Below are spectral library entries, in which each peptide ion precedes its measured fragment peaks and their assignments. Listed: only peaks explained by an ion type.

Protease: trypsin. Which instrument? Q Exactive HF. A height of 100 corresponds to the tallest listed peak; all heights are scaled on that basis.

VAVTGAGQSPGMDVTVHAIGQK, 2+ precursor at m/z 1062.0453
1752.880: I = 5.90 y18+
1624.815: I = 25.26 y16+
1439.736: I = 33.61 y14+
1352.693: I = 100.00 y13+
1255.626: I = 13.86 y12+
1198.616: I = 7.40 y11+
1067.570: I = 9.66 y10+
952.543: I = 12.44 y9+
927.456: I = 6.16 y19++
853.482: I = 15.94 y8+
771.395: I = 15.34 b9+
753.395: I = 10.29 b9-H2O+
752.430: I = 10.96 y7+
720.361: I = 10.05 y14++
684.359: I = 7.74 b8+
676.847: I = 14.24 y13++
653.371: I = 45.78 y6+
556.308: I = 10.16 b7+
516.312: I = 17.21 y5+
499.285: I = 14.71 b6+
445.276: I = 44.90 y4+
428.249: I = 14.24 b5+
427.264: I = 6.01 y4-H2O+
371.229: I = 9.66 b4+
332.192: I = 29.84 y3+
329.181: I = 10.32 AVTG internal
299.169: I = 8.93 IGQ internal
272.160: I = 5.90 AVT internal
270.181: I = 7.79 b3+
258.143: I = 8.79 y2-NH3+
230.112: I = 6.37 TGA internal
171.112: I = 22.54 b2+
147.112: I = 9.76 y1+
129.102: I = 8.03 y1-H2O+
110.071: I = 6.95 H immonium
Assignment confidence: 99%

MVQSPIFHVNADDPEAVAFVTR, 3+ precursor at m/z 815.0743
1640.810: I = 7.09 y15+
1503.735: I = 13.16 y14+
1454.653: I = 6.02 b13+
1404.667: I = 26.25 y13+
1290.617: I = 8.98 y12+
1219.586: I = 10.93 y11+
1104.566: I = 14.60 y10+
1098.543: I = 19.26 y20-NH3++
1098.066: I = 7.23 y20-H2O++
1043.520: I = 15.66 y19++ M+1
1043.010: I = 10.35 y19++
999.498: I = 14.99 y18++
989.536: I = 75.98 y9+
940.455: I = 2.95 b8+
894.438: I = 8.77 y16++
892.487: I = 12.48 y8+
820.904: I = 11.33 y15++
763.444: I = 31.01 y7+
708.377: I = 3.26 PIFHVN internal
692.410: I = 23.29 y6+
593.339: I = 38.04 y5+
522.304: I = 15.48 y4+
495.269: I = 17.99 y9++
446.204: I = 6.17 b4+
384.200: I = 4.14 FHV internal
375.233: I = 4.86 y3+
359.170: I = 14.37 b3+
358.209: I = 3.66 y3-NH3+
298.173: I = 2.77 SPI internal
298.138: I = 10.91 PEA internal
285.133: I = 6.56 FH internal
276.165: I = 6.82 y2+
259.139: I = 3.63 y2-NH3+
257.137: I = 3.30 FH-CO internal
237.133: I = 4.84 HV internal
231.115: I = 21.74 b2+
228.133: I = 7.50 VQ internal
227.101: I = 11.70 PE internal
216.097: I = 12.37 QS internal
211.142: I = 4.27 PI internal
209.137: I = 4.21 HV-CO internal
203.120: I = 100.00 a2+
199.107: I = 7.61 PE-CO internal
198.086: I = 6.30 QS-H2O internal
188.102: I = 4.02 QS-CO internal
183.148: I = 6.72 PI-CO internal
175.118: I = 9.93 y1+
120.080: I = 4.08 F immonium
110.071: I = 11.20 H immonium
104.053: I = 20.43 M immonium
101.071: I = 21.77 Q immonium
Assignment confidence: 99%

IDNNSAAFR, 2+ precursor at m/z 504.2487
894.402: I = 100.00 y8+
877.376: I = 31.08 y8-NH3+
876.389: I = 6.23 y8-H2O+
779.376: I = 74.71 y7+
762.346: I = 20.40 y7-NH3+
665.334: I = 33.91 y6+
648.306: I = 7.20 y6-NH3+
551.292: I = 56.98 y5+
533.282: I = 4.91 y5-H2O+
464.258: I = 47.39 y4+
393.222: I = 25.32 y3+
322.186: I = 14.27 y2+
305.159: I = 9.16 y2-NH3+
229.116: I = 30.47 b2+
201.122: I = 37.84 a2+
175.118: I = 46.39 y1+
158.092: I = 10.53 y1-NH3+
129.112: I = 5.76 R immonium
120.080: I = 29.20 F immonium
112.086: I = 4.91 R-NH3 immonium
Assignment confidence: 99%

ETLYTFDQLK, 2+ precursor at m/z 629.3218
1027.543: I = 16.05 y8+
914.458: I = 56.56 y7+
897.433: I = 3.42 y7-NH3+
896.443: I = 9.64 y7-H2O+
751.395: I = 80.06 y6+
733.379: I = 3.00 y6-H2O+
650.349: I = 37.84 y5+
527.215: I = 4.53 YTFD internal
503.279: I = 24.07 y4+
492.207: I = 9.58 TFDQ internal
486.253: I = 4.41 y4-NH3+
448.728: I = 4.46 y7-H2O++
391.158: I = 14.41 FDQ internal
388.254: I = 13.54 y3+
371.227: I = 12.94 y3-NH3+
370.246: I = 7.56 y3-H2O+
364.146: I = 9.39 TFD internal
357.175: I = 3.21 DQL internal
344.183: I = 4.24 b3+
326.170: I = 23.42 b3-H2O+
277.154: I = 4.67 LY internal
265.116: I = 8.88 YT internal
260.196: I = 11.69 y2+
249.158: I = 15.22 LY-CO internal
249.123: I = 8.49 TF internal
247.107: I = 4.50 YT-H2O internal
244.092: I = 9.41 DQ internal
242.149: I = 3.49 QL internal
237.123: I = 5.16 YT-CO internal
231.096: I = 20.83 b2+
221.127: I = 7.17 TF-CO internal
215.138: I = 5.92 TL internal
213.086: I = 49.39 b2-H2O+
203.102: I = 17.26 a2+
187.143: I = 12.22 TL-CO internal
147.112: I = 15.70 y1+
136.075: I = 100.00 Y immonium
130.086: I = 10.44 y1-NH3+
129.102: I = 17.42 y1-H2O+
120.080: I = 17.22 F immonium
102.055: I = 6.17 a1+
101.071: I = 8.31 Q immonium
Assignment confidence: 99%

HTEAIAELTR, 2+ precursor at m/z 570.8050
1003.538: I = 34.79 y9+
985.520: I = 2.41 y9-H2O+
902.490: I = 34.03 y8+
884.476: I = 2.03 y8-H2O+
773.450: I = 16.74 y7+
752.359: I = 1.63 b7+
702.415: I = 6.90 y6+
589.329: I = 10.23 y5+
561.798: I = 30.03 parent-H2O++
552.278: I = 2.40 b5+
534.267: I = 1.51 b5-H2O+
439.194: I = 3.12 b4+
421.184: I = 1.63 b4-H2O+
389.248: I = 7.11 y3+
372.223: I = 2.00 y3-NH3+
368.157: I = 3.64 b3+
350.147: I = 2.49 b3-H2O+
302.134: I = 2.26 TEA internal
259.140: I = 2.60 y2-NH3+
239.113: I = 21.90 b2+
231.098: I = 2.43 TE internal
221.103: I = 3.21 b2-H2O+
211.118: I = 5.35 a2+
201.088: I = 1.65 EA internal
175.118: I = 12.81 y1+
158.091: I = 2.58 y1-NH3+
110.071: I = 100.00 H immonium
Assignment confidence: 99%